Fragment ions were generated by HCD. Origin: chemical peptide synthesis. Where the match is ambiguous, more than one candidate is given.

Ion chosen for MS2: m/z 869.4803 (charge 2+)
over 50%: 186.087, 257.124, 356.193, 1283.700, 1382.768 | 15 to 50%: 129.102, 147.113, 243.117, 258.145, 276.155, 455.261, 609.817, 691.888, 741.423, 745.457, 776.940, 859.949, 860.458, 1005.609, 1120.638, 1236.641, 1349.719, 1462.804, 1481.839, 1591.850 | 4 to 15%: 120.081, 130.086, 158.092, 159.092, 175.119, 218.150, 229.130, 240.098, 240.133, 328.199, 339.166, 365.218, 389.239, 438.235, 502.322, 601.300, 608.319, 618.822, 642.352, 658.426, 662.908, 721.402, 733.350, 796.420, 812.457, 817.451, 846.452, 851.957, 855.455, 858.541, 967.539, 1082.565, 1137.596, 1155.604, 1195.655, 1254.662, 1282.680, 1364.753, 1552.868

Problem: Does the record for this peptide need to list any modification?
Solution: The answer is no.

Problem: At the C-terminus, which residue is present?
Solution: K (lysine).

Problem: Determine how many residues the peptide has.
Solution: 15 residues in total.

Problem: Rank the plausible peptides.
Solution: {"NAAVVYDFLSRLIEK": 0.99}

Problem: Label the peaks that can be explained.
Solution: y1 (147.113), y2 (276.155), y3 (389.239), y4 (502.322), y5 (658.426), y6 (745.457), y7 (858.541), y8 (1005.609), y9 (1120.638), y10 (1283.700), y10^2 (642.352), y11 (1382.768), y11^2 (691.888), y12 (1481.839), y12^2 (741.423), y13 (1552.868), y13^2 (776.940), y14^2 (812.457), b2 (186.087), b3 (257.124), b4 (356.193), b5 (455.261), b7 (733.350), b11 (1236.641), b11^2 (618.822), b12 (1349.719), b13 (1462.804), b14 (1591.850), b14^2 (796.420), y1-18 (129.102), y1-17 (130.086), y2-18 (258.145), y11-18 (1364.753), b3-17 (240.098), b4-17 (339.166), b5-17 (438.235), b6-17 (601.300), b11-18^2 (609.817), a2 (158.092), a3 (229.130), a4 (328.199), immonium F (120.081)

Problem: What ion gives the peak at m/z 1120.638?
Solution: That peak, m/z 1120.638, is y9: the last 9 residues (DFLSRLIEK), charge 1+.

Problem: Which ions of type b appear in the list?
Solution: b2, b3, b4, b5, b7, b11, b12, b13 and b14.

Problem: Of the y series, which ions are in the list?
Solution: y1, y2, y3, y4, y5, y6, y7, y8, y9, y10, y11, y12, y13 and y14.